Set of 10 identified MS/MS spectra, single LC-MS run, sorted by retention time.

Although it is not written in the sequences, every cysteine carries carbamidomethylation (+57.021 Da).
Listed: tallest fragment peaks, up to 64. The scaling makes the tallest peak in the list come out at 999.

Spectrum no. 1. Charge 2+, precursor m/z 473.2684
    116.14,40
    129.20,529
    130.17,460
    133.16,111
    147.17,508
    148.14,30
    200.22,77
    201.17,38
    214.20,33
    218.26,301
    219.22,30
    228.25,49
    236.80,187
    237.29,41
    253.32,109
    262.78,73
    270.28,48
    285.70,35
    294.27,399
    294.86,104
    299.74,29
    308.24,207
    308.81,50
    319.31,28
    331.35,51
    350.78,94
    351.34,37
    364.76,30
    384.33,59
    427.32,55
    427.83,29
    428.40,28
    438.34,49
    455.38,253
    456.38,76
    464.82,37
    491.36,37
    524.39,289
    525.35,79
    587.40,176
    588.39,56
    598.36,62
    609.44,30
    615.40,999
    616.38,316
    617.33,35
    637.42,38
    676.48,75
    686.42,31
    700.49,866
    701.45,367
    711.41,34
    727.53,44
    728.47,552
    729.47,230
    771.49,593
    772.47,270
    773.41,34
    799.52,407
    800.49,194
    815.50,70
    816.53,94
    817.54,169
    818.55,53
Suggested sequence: IRNACLAK
Assignment confidence: 0.99
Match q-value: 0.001
From protein: Small ribosomal subunit protein uS8c (rps8, P59775)
Protein positions: 18-25
Peak identities: {"y1": 147.17, "y2": 218.26, "y3": 331.35, "y4": 491.36, "y6": 676.48, "b2": 270.28, "b3": 384.33, "b4": 455.38, "b5": 615.40, "b5++": 308.24, "b6": 728.47, "b7": 799.52, "y1-H2O": 129.20, "y2-H2O": 200.22, "y7-NH3": 815.50, "b2-NH3": 253.32, "b4-NH3": 438.34, "b5-NH3": 598.36, "b6-NH3": 711.41, "a4": 427.32, "a5": 587.40, "b4 isotope": 456.38, "b5 isotope": 616.38, "b6 isotope": 729.47, "b7 isotope": 800.49}

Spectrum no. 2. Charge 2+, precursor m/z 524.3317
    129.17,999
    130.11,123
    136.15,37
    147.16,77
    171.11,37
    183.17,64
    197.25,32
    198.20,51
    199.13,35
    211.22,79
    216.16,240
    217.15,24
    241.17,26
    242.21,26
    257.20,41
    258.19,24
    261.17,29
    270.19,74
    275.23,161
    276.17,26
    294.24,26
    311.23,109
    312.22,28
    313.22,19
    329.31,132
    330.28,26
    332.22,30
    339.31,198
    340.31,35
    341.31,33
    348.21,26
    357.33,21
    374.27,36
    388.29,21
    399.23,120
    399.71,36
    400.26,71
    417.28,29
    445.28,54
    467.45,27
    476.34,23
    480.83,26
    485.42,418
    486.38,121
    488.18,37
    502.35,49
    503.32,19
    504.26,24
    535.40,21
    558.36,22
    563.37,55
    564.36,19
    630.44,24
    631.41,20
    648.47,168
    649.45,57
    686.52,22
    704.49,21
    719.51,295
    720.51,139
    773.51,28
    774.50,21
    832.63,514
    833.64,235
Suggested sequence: SKLAYPIKK
Assignment confidence: 0.99
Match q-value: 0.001
From protein: Uncharacterized protein (CHLRE_12g520600v5, A8J5Y7)
Protein positions: 118-126
Peak identities: {"y1": 147.16, "y2": 275.23, "y3": 388.29, "y4": 485.42, "y5": 648.47, "y6": 719.51, "y7": 832.63, "b2": 216.16, "b3": 329.31, "b5": 563.37, "b7": 773.51, "y1-H2O": 129.17, "y2-H2O": 257.20, "y5-H2O": 630.44, "b2-H2O": 198.20, "b3-H2O": 311.23, "a5": 535.40, "imm(Y)": 136.15, "y4 isotope": 486.38, "b5 isotope": 564.36, "y5 isotope": 649.45, "y6 isotope": 720.51, "y7 isotope": 833.64}

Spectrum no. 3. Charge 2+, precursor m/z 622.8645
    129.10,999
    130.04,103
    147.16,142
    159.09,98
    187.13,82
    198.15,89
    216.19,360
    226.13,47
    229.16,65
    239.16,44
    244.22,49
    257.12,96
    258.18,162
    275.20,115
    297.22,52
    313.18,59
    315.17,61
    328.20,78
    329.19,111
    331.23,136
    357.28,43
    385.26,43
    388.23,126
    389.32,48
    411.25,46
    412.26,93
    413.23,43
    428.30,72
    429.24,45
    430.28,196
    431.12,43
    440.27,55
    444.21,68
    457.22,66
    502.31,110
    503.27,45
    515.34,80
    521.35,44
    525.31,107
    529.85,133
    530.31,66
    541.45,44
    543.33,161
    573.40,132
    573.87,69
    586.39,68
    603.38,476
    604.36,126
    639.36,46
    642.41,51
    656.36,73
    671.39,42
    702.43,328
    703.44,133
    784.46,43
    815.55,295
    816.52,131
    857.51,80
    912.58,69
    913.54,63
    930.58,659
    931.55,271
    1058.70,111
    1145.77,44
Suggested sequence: VSKDLVTNLQK
Assignment confidence: 0.99
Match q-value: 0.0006
From protein: Small ribosomal subunit protein uS3c (rps3, Q08365)
Protein positions: 111-121
Peak identities: {"y1": 147.16, "y2": 275.20, "y3": 388.23, "y4": 502.31, "y5": 603.38, "y6": 702.43, "y7": 815.55, "y8": 930.58, "y9": 1058.70, "y9++": 529.85, "y10": 1145.77, "y10++": 573.40, "b2": 187.13, "b3": 315.17, "b4": 430.28, "b5": 543.33, "b6": 642.41, "b8": 857.51, "y1-H2O": 129.10, "y2-H2O": 257.12, "y2-NH3": 258.18, "y5-NH3": 586.39, "y8-H2O": 912.58, "b3-H2O": 297.22, "b4-H2O": 412.26, "b5-H2O": 525.31, "a2": 159.09, "a5": 515.34, "y3 isotope": 389.32, "b4 isotope": 431.12, "y4 isotope": 503.27, "y5 isotope": 604.36, "y6 isotope": 703.44, "y7 isotope": 816.52, "y8 isotope": 931.55}

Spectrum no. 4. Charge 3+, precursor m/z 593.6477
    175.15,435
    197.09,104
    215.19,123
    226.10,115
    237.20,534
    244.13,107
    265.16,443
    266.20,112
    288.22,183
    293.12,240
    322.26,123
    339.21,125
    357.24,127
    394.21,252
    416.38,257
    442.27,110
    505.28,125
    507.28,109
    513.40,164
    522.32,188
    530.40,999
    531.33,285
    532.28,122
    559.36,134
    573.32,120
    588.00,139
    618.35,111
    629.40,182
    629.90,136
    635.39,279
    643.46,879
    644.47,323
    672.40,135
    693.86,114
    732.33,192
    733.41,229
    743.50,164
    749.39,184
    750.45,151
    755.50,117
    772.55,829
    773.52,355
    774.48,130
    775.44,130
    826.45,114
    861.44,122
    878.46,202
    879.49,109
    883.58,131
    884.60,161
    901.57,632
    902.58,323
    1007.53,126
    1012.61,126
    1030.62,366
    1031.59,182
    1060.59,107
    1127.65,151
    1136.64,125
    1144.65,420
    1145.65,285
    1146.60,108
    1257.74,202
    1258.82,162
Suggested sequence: KTYELNEEEINKLR
Assignment confidence: 0.99
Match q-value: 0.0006
From protein: Uncharacterized protein (CHLRE_12g493950v5, A8JDP6)
Protein positions: 84-97
Peak identities: {"y1": 175.15, "y2": 288.22, "y3": 416.38, "y4": 530.40, "y5": 643.46, "y5++": 322.26, "y6": 772.55, "y7": 901.57, "y8": 1030.62, "y9": 1144.65, "y10": 1257.74, "y10++": 629.40, "y11++": 693.86, "y12++": 775.44, "b3++": 197.09, "b4": 522.32, "b5": 635.39, "b6": 749.39, "b7": 878.46, "b8": 1007.53, "b9": 1136.64, "y4-NH3": 513.40, "y6-NH3": 755.50, "y7-H2O": 883.58, "y8-H2O": 1012.61, "y9-NH3": 1127.65, "b4-NH3": 505.28, "b5-NH3": 618.35, "p-H2O+++": 588.00, "y4 isotope": 531.33, "y5 isotope": 644.47, "y6 isotope": 773.52, "b7 isotope": 879.49, "y7 isotope": 902.58, "y8 isotope": 1031.59, "y9 isotope": 1145.65, "y10 isotope": 1258.82}

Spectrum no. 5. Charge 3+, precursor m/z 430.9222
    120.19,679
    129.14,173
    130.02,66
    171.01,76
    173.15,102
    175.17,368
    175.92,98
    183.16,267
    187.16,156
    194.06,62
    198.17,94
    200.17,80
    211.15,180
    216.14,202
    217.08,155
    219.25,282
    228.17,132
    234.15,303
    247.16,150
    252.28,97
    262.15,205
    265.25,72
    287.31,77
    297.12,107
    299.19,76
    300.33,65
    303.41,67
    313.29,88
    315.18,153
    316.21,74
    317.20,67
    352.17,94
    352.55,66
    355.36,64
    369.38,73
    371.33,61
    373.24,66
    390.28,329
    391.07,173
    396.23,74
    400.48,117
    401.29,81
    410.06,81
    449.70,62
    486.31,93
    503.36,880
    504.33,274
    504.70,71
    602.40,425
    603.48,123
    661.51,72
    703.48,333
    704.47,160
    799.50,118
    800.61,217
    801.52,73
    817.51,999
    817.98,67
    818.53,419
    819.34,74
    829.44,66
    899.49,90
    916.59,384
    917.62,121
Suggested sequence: LNFVNTVLSKR
Assignment confidence: 0.99
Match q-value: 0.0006
From protein: glutamate--tRNA ligase (CHLRE_11g467547v5, A8JF35)
Protein positions: 468-478
Peak identities: {"y1": 175.17, "y3": 390.28, "y4": 503.36, "y4++": 252.28, "y5": 602.40, "y6": 703.48, "y6++": 352.17, "y7": 817.51, "y8": 916.59, "b2": 228.17, "y3-NH3": 373.24, "y7-H2O": 799.50, "b2-NH3": 211.15, "a2": 200.17, "imm(F)": 120.19, "y4 isotope": 504.33, "y5 isotope": 603.48, "y6 isotope": 704.47, "y8 isotope": 917.62}

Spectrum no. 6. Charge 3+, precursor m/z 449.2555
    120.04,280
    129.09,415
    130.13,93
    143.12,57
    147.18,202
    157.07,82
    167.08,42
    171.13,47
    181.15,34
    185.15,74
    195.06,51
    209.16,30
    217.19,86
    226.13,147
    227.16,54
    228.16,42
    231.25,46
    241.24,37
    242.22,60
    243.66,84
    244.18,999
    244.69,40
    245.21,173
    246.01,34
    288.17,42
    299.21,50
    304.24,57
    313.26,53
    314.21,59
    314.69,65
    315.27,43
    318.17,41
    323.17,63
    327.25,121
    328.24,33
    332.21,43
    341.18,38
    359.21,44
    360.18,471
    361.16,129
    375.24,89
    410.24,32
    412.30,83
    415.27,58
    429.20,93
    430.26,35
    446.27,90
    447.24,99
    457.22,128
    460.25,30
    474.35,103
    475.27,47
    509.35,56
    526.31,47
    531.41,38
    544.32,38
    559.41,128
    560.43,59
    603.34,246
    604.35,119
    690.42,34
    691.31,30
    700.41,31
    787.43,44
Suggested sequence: LKAVFPSPFDPK
Assignment confidence: 0.99
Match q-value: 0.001
Peak identities: {"y1": 147.18, "y2": 244.18, "y3": 359.21, "y5": 603.34, "y6": 690.42, "y7": 787.43, "b2": 242.22, "b3": 313.26, "b3++": 157.07, "b4": 412.30, "b5": 559.41, "y1-H2O": 129.09, "y2-H2O": 226.13, "y3-H2O": 341.18, "imm(F)": 120.04, "b5 isotope": 560.43, "y5 isotope": 604.35}

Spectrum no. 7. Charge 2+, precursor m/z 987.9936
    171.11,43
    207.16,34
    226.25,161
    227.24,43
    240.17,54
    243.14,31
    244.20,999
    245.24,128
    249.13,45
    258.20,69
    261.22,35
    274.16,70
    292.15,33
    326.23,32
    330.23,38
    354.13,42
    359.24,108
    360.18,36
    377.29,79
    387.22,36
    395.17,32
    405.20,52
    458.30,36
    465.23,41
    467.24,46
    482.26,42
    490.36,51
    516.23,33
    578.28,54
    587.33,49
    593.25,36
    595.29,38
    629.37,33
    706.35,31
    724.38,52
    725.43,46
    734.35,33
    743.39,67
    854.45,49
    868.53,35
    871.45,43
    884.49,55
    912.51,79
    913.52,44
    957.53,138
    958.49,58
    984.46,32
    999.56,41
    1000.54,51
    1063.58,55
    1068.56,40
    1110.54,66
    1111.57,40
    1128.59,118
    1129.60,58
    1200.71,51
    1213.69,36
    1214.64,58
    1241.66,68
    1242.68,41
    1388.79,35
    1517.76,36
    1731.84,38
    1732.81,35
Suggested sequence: LGSFLEQHSELFEVDPK
Assignment confidence: 0.99
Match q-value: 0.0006
From protein: Nucleoplasmin-like domain-containing protein (CHLRE_12g551050v5, A0A2K3D658)
Protein positions: 353-369
Peak identities: {"y2": 244.20, "y3": 359.24, "y4": 458.30, "y5": 587.33, "y6": 734.35, "y9": 1063.58, "y10": 1200.71, "b2": 171.11, "b3": 258.20, "b4": 405.20, "b8": 912.51, "b9": 999.56, "b10": 1128.59, "b11": 1241.66, "b12": 1388.79, "b13": 1517.76, "b15": 1731.84, "y2-H2O": 226.25, "b3-H2O": 240.17, "b4-H2O": 387.22, "b6-H2O": 629.37, "b10-H2O": 1110.54, "a4": 377.29, "a5": 490.36, "a8": 884.49, "a11": 1213.69, "y3 isotope": 360.18, "b8 isotope": 913.52, "b10 isotope": 1129.60, "b11 isotope": 1242.68, "b15 isotope": 1732.81}

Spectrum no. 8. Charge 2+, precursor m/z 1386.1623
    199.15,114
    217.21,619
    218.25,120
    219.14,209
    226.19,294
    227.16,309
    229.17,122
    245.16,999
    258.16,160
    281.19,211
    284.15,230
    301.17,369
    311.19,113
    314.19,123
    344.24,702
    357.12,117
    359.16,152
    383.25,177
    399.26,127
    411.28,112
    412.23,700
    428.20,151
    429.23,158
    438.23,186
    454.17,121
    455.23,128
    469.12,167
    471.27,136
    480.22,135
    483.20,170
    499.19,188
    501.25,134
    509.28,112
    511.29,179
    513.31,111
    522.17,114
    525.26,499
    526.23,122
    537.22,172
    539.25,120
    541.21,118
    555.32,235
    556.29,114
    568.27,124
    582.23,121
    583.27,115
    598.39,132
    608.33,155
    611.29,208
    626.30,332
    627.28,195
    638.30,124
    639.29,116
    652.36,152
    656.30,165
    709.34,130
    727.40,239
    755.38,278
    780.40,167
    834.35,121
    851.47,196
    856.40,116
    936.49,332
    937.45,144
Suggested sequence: VEQAAQSAAEPQPDTLGAAPEGQPFVY
Assignment confidence: 0.90
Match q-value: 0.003
From protein: Ribosomal protein S1 homologue (S1, Q70DX8)
Protein positions: 410-436
Peak identities: {"y2": 281.19, "y4": 525.26, "y8": 936.49, "b2": 229.17, "b3": 357.12, "b5": 499.19, "b6": 627.28, "b9": 856.40, "a5": 471.27, "y3 or b4": 428.20, "y4 isotope": 526.23, "y8 isotope": 937.45}

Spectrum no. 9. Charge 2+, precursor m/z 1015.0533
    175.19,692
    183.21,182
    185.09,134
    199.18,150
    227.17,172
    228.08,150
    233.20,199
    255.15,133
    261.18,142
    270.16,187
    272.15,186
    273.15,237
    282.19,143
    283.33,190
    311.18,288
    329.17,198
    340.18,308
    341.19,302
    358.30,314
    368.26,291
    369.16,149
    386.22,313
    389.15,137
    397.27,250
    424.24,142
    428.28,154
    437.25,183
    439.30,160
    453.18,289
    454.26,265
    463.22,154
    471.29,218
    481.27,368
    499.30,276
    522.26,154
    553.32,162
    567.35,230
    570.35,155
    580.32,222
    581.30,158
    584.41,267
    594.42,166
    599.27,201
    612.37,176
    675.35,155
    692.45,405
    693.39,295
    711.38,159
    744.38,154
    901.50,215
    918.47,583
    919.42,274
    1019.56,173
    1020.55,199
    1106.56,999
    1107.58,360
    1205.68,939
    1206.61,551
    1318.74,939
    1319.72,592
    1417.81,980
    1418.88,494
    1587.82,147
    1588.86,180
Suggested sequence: ILGGTGIVIVSTPEGLMTDR
Assignment confidence: 0.99
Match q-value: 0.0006
From protein: Small ribosomal subunit protein uS8c (rps8, P59775)
Protein positions: 106-125
Peak identities: {"y1": 175.19, "y4": 522.26, "y6": 692.45, "y8": 918.47, "y9": 1019.56, "y10": 1106.56, "y11": 1205.68, "y12": 1318.74, "y13": 1417.81, "y15": 1587.82, "b2": 227.17, "b6": 499.30, "b7": 612.37, "b8": 711.38, "y2-H2O": 272.15, "y2-NH3": 273.15, "y6-NH3": 675.35, "y8-NH3": 901.50, "b5-H2O": 424.24, "b6-H2O": 481.27, "b7-H2O": 594.42, "a2": 199.18, "a6": 471.29, "a7": 584.41, "y8 isotope": 919.42, "y10 isotope": 1107.58, "y11 isotope": 1206.61, "y12 isotope": 1319.72, "y13 isotope": 1418.88, "y15 isotope": 1588.86}

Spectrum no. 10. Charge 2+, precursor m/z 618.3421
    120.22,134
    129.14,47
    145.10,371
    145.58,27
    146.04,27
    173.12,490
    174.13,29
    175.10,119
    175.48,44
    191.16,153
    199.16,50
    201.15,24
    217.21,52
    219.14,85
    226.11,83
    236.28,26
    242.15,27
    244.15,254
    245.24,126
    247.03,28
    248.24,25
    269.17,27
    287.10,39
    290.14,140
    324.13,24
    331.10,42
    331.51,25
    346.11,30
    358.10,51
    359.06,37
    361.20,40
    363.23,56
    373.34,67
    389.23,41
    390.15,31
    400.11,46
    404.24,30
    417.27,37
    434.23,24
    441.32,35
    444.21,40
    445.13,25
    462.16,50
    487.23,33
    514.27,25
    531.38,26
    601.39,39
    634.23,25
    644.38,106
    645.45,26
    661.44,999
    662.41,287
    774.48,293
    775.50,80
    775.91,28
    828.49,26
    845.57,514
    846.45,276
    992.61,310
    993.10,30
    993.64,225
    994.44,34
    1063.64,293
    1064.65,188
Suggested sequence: TAAFALPFLER
Assignment confidence: 0.99
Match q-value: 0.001
From protein: DEAD-box ATP-dependent RNA helicase 28 (CHLRE_10g420900v5, A0A2K3D959)
Protein positions: 322-332
Peak identities: {"y1": 175.10, "y3": 417.27, "y5": 661.44, "y6": 774.48, "y7": 845.57, "y8": 992.61, "y9": 1063.64, "b2": 173.12, "b3": 244.15, "b5": 462.16, "y2-NH3": 287.10, "y7-NH3": 828.49, "b3-H2O": 226.11, "b4-H2O": 373.34, "b5-H2O": 444.21, "a2": 145.10, "a4": 363.23, "a5": 434.23, "y5-NH3 or a7": 644.38, "imm(F)": 120.22, "y5 isotope": 662.41, "y6 isotope": 775.50, "y7 isotope": 846.45, "y9 isotope": 1064.65}

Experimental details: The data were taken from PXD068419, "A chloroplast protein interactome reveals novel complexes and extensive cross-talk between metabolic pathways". This sample is of Chlamydomonas reinhardtii origin. Affinity purification-mass spectrometry of Venus-3xFLAG-tagged chloroplast proteins in Chlamydomonas reinhardtii was used to map chloroplast protein-protein interactions. Each tagged bait line was purified twice from independently grown cultures, and co-purifying proteins were identified by LC-MS/MS. Proteolysis: trypsin. Mass spectrometer: Orbitrap Fusion Lumos. The fragment scans are low resolution (about ±0.5 m/z).